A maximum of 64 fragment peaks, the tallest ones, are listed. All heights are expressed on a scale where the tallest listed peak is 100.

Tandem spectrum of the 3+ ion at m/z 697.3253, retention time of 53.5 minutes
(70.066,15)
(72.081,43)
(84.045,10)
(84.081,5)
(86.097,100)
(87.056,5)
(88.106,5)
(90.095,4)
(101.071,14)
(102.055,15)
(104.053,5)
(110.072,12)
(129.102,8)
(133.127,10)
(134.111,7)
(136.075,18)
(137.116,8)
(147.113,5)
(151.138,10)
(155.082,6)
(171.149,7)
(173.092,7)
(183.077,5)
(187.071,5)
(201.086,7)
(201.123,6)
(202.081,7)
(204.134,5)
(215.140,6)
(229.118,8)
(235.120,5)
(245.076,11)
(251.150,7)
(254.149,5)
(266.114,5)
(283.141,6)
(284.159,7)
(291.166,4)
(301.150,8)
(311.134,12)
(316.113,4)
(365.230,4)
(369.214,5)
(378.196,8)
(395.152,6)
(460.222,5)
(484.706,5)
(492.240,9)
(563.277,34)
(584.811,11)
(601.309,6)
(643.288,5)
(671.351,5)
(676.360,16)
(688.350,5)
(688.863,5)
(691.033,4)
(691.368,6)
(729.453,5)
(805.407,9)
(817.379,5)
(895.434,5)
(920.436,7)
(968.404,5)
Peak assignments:
ion	m/z
y1+ +K	147.113
y2+ +G	204.134
y3+ +S	291.166
y4+ +S	378.196
y5+ +N	492.240
y6+ +A	563.277
y7+ +I	676.360
y8+ +E	805.407
y9+ +D	920.436
y15++	817.379
b2+ +Q(deam)A	201.086
b11++	643.288
y1-H2O+	129.102
b2-H2O+	183.077
b3-H2O+	311.134
b8-H2O+	968.404
b8-H2O++	484.706
a1+	102.055
a2+	173.092
a3+	301.150
int. AD	187.071
int. NS	202.081
int. DE	245.076
int. ADE	316.113
immonium E-H2O	84.045
immonium K-NH3	84.081
immonium L/I	86.097
immonium N	87.056
immonium Q	101.071
Peptide: Q(deam)AQQERDELADEIANSSGK (prob. 95%)
Chemical formula: C83H136N26O37
Calculated mass: 2088.9560 Da
Explained intensity: 55%
Backbone bonds with an ion: 11 of 18
Protein's organism: Homo sapiens
Residues the ladder does not order: Q1-A2, E5-A10

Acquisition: In terms of species, the sample is from Homo sapiens. Proteins were cut into peptides with trypsin. Fragmentation: HCD.